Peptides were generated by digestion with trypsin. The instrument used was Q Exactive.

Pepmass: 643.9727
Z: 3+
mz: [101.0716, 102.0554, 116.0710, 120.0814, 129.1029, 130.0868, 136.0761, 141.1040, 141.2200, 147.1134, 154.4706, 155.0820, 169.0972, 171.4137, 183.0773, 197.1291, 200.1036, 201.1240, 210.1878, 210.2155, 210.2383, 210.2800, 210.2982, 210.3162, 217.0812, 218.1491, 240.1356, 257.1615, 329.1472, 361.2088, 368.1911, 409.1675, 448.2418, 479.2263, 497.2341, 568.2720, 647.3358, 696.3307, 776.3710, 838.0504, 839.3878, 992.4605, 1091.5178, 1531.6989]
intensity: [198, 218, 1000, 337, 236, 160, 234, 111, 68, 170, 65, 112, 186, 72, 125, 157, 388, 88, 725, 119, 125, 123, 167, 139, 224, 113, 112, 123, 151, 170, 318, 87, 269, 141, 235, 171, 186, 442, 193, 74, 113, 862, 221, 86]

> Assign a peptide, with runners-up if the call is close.
QAEPAAQE[Methyl]VSEEAQSE[Methyl]AK (strong, 90%)

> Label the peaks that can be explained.
992.4605: y9 | 696.3307: b7 | 200.1036: b2 | 368.1911: int. PAAQ | 448.2418: y4 | 129.1029: y1-18 | 497.2341: b5 | 217.0812: int. SE | 1091.5178: y10 | 102.0554: E immonium | 101.0716: a1 | 776.3710: y7 | 169.0972: int. PA | 647.3358: y6 | 568.2720: b6 | 147.1134: y1 | 361.2088: y3 | 130.0868: y1-17 | 329.1472: b3 | 479.2263: b5-18 | 183.0773: b2-17 | 218.1491: y2 | 839.3878: b8 | 240.1356: int. PAA | 141.1040: int. PA-28 | 201.1240: y2-17 | 409.1675: b4-17

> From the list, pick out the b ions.
b2, b3, b5, b6, b7 and b8.

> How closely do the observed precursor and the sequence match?
Calc. m/z 643.9727, error 0.0 ppm.